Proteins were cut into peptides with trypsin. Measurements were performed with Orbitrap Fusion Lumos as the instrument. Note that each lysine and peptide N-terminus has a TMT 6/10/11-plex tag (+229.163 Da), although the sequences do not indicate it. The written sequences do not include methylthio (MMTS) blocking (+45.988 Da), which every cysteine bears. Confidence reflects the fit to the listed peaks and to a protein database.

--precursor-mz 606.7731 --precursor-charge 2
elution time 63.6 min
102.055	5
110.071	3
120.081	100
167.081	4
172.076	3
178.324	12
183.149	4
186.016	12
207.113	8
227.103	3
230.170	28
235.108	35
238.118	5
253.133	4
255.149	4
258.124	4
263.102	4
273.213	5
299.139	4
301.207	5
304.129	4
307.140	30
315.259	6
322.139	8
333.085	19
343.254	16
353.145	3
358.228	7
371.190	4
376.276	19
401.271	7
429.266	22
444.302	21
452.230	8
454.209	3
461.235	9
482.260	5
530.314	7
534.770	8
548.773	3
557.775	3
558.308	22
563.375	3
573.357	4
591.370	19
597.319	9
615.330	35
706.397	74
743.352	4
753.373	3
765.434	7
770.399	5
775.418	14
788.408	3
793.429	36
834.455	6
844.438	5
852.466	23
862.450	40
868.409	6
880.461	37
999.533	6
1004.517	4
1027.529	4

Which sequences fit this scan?
LTFDSSFS[+79.9663] (prob. 99%)

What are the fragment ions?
[(120.08, "Imm-F"), (706.40, "b4"), (862.45, "b6-H2O"), (880.46, "b6"), (793.43, "b5"), (235.11, "y2-H3PO4"), (230.17, "cleaved tag"), (852.47, "a6"), (444.30, "b2"), (591.37, "b3"), (333.09, "y2"), (343.25, "b1"), (775.42, "b5-H2O"), (186.02, "y1"), (322.14, "y3-H3PO4"), (765.43, "a5"), (315.26, "a1"), (999.53, "a7"), (263.10, "internal-FD"), (573.36, "b3-H2O"), (1027.53, "b7"), (563.38, "a3")]

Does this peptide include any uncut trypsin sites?
Zero.

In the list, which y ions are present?
y1 and y2.

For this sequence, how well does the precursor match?
The deviation from the calculated m/z of 606.7730 is +0.2 ppm.